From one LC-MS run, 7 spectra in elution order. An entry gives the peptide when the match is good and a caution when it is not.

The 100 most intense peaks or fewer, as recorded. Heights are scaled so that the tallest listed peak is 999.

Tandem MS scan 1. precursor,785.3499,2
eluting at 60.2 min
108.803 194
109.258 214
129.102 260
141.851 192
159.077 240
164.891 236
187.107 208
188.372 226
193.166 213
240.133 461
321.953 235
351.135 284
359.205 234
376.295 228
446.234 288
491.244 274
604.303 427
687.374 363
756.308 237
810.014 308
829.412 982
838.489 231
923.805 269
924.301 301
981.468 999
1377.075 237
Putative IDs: {"ASVSQTS(+79.97)PQSASSPR": 0.70, "ASVSQT(+79.97)SPQSASSPR": 0.15}
Peak annotations (best match): y8+ = 829.412, b3-H2O+ = 240.133, y6+ = 604.303, y4+ = 446.234, b2+ = 159.077, y3+ = 359.205

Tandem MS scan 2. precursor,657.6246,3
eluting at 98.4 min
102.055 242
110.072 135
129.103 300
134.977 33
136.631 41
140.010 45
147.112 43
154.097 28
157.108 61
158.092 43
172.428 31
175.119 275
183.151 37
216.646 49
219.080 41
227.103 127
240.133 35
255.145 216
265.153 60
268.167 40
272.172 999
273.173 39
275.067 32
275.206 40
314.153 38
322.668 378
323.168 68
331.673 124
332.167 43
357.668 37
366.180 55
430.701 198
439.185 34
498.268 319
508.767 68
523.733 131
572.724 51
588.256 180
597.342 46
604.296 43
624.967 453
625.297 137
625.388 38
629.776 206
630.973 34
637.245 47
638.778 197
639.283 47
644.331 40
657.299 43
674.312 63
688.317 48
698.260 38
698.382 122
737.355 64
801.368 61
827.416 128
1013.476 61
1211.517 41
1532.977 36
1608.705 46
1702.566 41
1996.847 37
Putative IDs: {"RRFS(+79.97)DSEGEETVPEPR": 0.90, "RRFSDS(+79.97)EGEETVPEPR": 0.05}
Peak annotations (best match): y2+ = 272.172, prec-H3PO4+++ = 624.967, b5-H3PO4++ = 322.668, y4+ = 498.268, y1+ = 175.119, immonium E = 102.055, y2-NH3+ = 255.145, b7-H3PO4++ = 430.701, b11-H3PO4++ = 638.778, b10-H3PO4++ = 588.256, prec-H3PO4+++ iso1 = 625.297, b9-H3PO4++ = 523.733, internal PE = 227.103, y6+ = 698.382, b5-H3PO4++ iso1 = 323.168, b14-H3PO4++ = 801.368, b2++ = 157.108, b4-H3PO4++ = 265.153, b6-H3PO4++ = 366.180, b9++ = 572.724, b12-H3PO4++ = 688.317, b11-H3PO4++ iso1 = 639.283, b10++ = 637.245, y1-NH3+ = 158.092, b5-H3PO4+ = 644.331, y2+ iso1 = 273.173

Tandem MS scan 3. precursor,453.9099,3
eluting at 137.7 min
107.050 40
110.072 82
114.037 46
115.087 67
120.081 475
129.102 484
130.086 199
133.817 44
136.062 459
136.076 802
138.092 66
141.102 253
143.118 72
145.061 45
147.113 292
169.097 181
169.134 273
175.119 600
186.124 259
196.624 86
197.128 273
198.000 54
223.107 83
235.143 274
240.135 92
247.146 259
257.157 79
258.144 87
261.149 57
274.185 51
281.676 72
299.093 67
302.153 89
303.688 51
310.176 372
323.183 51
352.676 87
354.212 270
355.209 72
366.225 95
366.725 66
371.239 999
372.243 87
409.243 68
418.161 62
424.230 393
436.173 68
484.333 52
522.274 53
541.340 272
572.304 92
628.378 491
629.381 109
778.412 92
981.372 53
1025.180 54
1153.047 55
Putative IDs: {"TPRS(+79.97)PLSGIPVR": 0.95, "T(+79.97)PRSPLSGIPVR": 0.05}
Peak annotations (best match): y3+ = 371.239, y1+ = 175.119, y6+ = 628.378, b4-H3PO4+ = 424.230, y5+ = 541.340, y3-NH3+ = 354.212, y3++ = 186.124, y6+ iso1 = 629.381, b8-H3PO4+ = 778.412, y10-H2O++ = 572.304, internal LSG-H2O = 240.135, y3+ iso1 = 372.243, internal LSG = 258.144, y2-NH3+ = 257.157, b3+ = 355.209, b5-H3PO4++ = 261.149, y2+ = 274.185

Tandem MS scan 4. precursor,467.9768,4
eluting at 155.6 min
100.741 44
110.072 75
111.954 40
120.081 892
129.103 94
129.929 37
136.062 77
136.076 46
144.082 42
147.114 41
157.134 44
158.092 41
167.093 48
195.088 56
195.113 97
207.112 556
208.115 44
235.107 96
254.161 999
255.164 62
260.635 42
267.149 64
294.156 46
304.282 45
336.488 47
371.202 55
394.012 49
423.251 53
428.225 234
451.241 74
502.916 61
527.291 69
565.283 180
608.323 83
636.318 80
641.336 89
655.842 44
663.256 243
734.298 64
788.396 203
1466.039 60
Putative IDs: {"RPS(+79.97)QNAISFFNVGHSK": 0.99}
Peak annotations: b2+ = 254.161, immonium F = 120.081, internal SF-CO = 207.112, b5+ = 663.256, y4+ = 428.225, y7+ = 788.396, b5-H3PO4+ = 565.283, internal SF = 235.107, y1-H2O+ = 129.103, y6+ = 641.336, b6-H3PO4+ = 636.318, immonium H = 110.072, b4-H3PO4+ = 451.241, y5+ = 527.291, b6+ = 734.298, b2+ iso1 = 255.164, internal GH = 195.088, y3+ = 371.202, internal GH-CO = 167.093, internal VGH = 294.156, internal SF-CO iso1 = 208.115, y1+ = 147.114

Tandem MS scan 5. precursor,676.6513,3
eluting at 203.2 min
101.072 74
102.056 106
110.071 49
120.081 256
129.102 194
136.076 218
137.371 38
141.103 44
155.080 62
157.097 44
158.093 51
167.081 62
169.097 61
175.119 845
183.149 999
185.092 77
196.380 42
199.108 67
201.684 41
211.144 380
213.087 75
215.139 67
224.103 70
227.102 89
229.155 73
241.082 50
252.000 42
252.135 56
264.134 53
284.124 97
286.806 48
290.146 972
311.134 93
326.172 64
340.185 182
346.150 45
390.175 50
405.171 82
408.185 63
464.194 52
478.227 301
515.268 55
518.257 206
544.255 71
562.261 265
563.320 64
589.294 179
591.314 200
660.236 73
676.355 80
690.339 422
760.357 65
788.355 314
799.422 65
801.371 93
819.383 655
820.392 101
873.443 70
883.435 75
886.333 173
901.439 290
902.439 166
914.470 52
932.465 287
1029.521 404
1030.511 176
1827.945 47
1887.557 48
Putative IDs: {"SPGS(+79.97)PPGPELPIETALDDR": 0.80, "S(+79.97)PGSPPGPELPIETALDDR": 0.15}
Peak annotations (best match): internal LP-CO = 183.149, y2+ = 290.146, y1+ = 175.119, y7+ = 819.383, y6+ = 690.339, y9+ = 1029.521, internal LP = 211.144, b9-H3PO4+ = 788.355, internal PPGPE = 478.227, b10-H3PO4+ = 901.439, y8+ = 932.465, b7-H3PO4+ = 562.261, y4+ = 518.257, internal PPGPEL = 591.314, internal PEL = 340.185, y5+ = 589.294, b9+ = 886.333, b10-H3PO4+ iso1 = 902.439, immonium E = 102.056, y7+ iso1 = 820.392, internal GPE = 284.124, y7-H2O+ = 801.371, b4-H3PO4+ = 311.134, internal PE = 227.102, y3+ = 405.171, b2+ = 185.092, b7+ = 660.236, y17-H3PO4++ = 873.443, b3-H2O+ = 224.103, internal PE-CO = 199.108, b5-H3PO4+ = 408.185, internal PG = 155.080, b2-H2O+ = 167.081, internal PPG = 252.135, y9++ = 515.268, y1-NH3+ = 158.093, a2+ = 157.097

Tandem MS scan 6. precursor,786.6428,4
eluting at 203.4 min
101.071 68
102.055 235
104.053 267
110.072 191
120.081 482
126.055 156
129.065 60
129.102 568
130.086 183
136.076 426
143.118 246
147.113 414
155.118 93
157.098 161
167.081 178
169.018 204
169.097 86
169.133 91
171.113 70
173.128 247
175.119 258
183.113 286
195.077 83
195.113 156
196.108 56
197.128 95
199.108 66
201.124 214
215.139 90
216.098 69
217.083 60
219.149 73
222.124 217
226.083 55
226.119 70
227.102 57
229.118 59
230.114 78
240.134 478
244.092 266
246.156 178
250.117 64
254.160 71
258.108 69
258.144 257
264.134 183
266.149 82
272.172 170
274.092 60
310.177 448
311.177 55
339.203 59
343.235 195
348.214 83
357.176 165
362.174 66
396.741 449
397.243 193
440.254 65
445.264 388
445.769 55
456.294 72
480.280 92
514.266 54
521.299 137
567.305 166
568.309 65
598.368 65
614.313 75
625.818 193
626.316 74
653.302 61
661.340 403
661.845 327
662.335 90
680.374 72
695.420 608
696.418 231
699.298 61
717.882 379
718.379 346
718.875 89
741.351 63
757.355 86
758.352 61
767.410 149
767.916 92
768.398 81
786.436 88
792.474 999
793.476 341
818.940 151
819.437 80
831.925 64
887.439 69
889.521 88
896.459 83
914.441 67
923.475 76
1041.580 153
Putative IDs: {"LSGINEIPRPFS(+79.97)PPVTS(+79.97)NTSPPPAAPLAR": 0.30, "LSGINEIPRPFS(+79.97)PPVTSNTS(+79.97)PPPAAPLAR": 0.20, "LSGINEIPRPFS(+79.97)PPVT(+79.97)SNTSPPPAAPLAR": 0.20, "LSGINEIPRPFS(+79.97)PPVTSNT(+79.97)SPPPAAPLAR": 0.05}
Peak annotations (best match): y8+ = 792.474, y7+ = 695.420, immonium F = 120.081, b3-H2O+ = 240.134, y8++ = 396.741, y9++ = 445.264, y8+ iso1 = 793.476, b2-H2O+ = 183.113, y1+ = 175.119, b3+ = 258.144, a2+ = 173.128, immonium E = 102.055, y7+ iso1 = 696.418, b2+ = 201.124, y8++ iso1 = 397.243, y2+ = 246.156, internal INE = 357.176, y9+ = 889.521, y7++ = 348.214, internal PPA = 266.149, b6+ = 614.313, y4+ = 456.294, y6+ = 598.368, y9++ iso1 = 445.769

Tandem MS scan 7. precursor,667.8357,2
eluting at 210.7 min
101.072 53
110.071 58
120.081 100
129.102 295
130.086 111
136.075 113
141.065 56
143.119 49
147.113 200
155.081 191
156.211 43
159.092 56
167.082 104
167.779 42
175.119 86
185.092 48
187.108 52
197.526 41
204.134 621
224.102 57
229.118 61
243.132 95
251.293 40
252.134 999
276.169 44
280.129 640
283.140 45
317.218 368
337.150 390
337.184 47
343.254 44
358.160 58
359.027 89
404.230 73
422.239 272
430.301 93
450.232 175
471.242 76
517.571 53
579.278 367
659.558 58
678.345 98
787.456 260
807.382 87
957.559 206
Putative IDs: {"(+42.01)-AS(+79.97)PGIEVELLGK": 0.99}
Peak annotations: b3-H3PO4+ = 280.129, y2+ = 204.134, b4-H3PO4+ = 337.150, y3+ = 317.218, b6-H3PO4+ = 579.278, y1-H2O+ = 129.102, y7+ = 787.456, y9+ = 957.559, y1+ = 147.113, internal PG = 155.081, b5-H3PO4+ = 450.232, y1-NH3+ = 130.086, b7-H3PO4+ = 678.345, internal IE = 243.132, y4+ = 430.301, b8-H3PO4+ = 807.382, internal IEVE = 471.242, internal EV = 229.118, internal EVE = 358.160, y2-NH3+ = 187.108

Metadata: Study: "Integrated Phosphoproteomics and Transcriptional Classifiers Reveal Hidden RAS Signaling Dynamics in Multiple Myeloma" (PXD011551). Organism: Homo sapiens. The sample: health: multiple myeloma; strain: MM.1S; extract: phosphopeptide enrichment (Fe3+-IMAC). Proteolytic enzyme: trypsin. The spectra come from Q Exactive Plus, and fragmentation was by HCD.